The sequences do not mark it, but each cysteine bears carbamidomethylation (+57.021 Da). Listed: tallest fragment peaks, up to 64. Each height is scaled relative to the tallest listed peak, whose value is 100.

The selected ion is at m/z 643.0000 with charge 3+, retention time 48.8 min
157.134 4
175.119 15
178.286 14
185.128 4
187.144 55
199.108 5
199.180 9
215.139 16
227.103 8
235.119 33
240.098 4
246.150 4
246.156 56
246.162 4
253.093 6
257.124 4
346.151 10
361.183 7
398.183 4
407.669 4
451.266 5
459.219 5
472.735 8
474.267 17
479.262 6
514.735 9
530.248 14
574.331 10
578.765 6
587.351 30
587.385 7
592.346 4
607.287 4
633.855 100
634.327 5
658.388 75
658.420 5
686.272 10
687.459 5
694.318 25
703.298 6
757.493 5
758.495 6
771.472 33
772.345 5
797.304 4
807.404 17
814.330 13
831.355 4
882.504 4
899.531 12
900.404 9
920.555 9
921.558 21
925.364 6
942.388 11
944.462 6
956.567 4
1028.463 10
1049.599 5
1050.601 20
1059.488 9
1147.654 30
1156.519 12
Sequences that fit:
- TLPHYCQQQIAIIDAR (prob. 0.99)
Modifications: only the fixed ones
Calculated mass: 1925.9782 Da
Backbone bonds with an ion: 11 of 15
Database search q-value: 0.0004
Source protein: Uncharacterized protein YjjI (yjjI, P37342)
Taxon: Escherichia coli
Precursor neutral mass: 1925.978 Da
Order not shown by the fragments: T1-L2, P3-C6
Annotation:
157.134 4 int. IA-CO
175.119 15 y1+
178.286 14 none
185.128 4 int. IA
187.144 55 a2+
199.108 5 none
199.180 9 none
215.139 16 b2+
227.103 8 none
235.119 33 int. PH
240.098 4 none
246.150 4 none
246.156 56 y2+
246.162 4 none
253.093 6 none
257.124 4 int. QQ
346.151 10 none
361.183 7 y3+
398.183 4 int. PHY
407.669 4 none
451.266 5 none
459.219 5 none
472.735 8 none
474.267 17 y4+
479.262 6 none
514.735 9 b8++
530.248 14 none
574.331 10 none
578.765 6 b9++
587.351 30 y5+
587.385 7 none
592.346 4 none
607.287 4 none
633.855 100 none
634.327 5 none
658.388 75 y6+
658.420 5 none
686.272 10 int. PHYCQ
687.459 5 none
694.318 25 none
703.298 6 none
757.493 5 none
758.495 6 none
771.472 33 y7+
772.345 5 b6+
797.304 4 none
807.404 17 none
814.330 13 int. PHYCQQ
831.355 4 none
882.504 4 y8-NH3+
899.531 12 y8+
900.404 9 b7+
920.555 9 none
921.558 21 none
925.364 6 none
942.388 11 none
944.462 6 none
956.567 4 none
1028.463 10 b8+
1049.599 5 none
1050.601 20 none
1059.488 9 none
1147.654 30 none
1156.519 12 b9+

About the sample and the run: Material from Escherichia coli was analysed. The study develops and validates false-discovery-rate estimation for protein-protein interactions identified by crosslinking mass spectrometry in E. coli. In this dataset, complexes affinity-purified from E. coli K12 strains with endogenously SPA-tagged RpoB, NusG or YacL were crosslinked with the photoactivatable crosslinker sulfo-SDA. Crosslinked peptides were separated by size exclusion and acquired per fraction in duplicate injections to map the binding site of YacL on RNA polymerase. Anti-FLAG pulldown with TEV elution; sulfo-SDA crosslinking (50-1000 µM) with UV stimulation at 365 nm; LysC/trypsin digestion; Superdex peptide SEC fractionation; nanoLC on 50 cm EASY-Spray C18; Orbitrap Fusion Lumos DDA with HCD; xiSEARCH. Experimental condition: run type: fraction series; strain: K12; material: affinity pull-down eluate from cell lysate; genotype: SPA-tagged nusG; treatment: anti-FLAG pull-down, bait NusG; extract: sulfo-SDA crosslinked tryptic peptides, peptide size exclusion fraction; fraction: SEC fraction 10. Digestion: trypsin. Instrument: Orbitrap Fusion Lumos.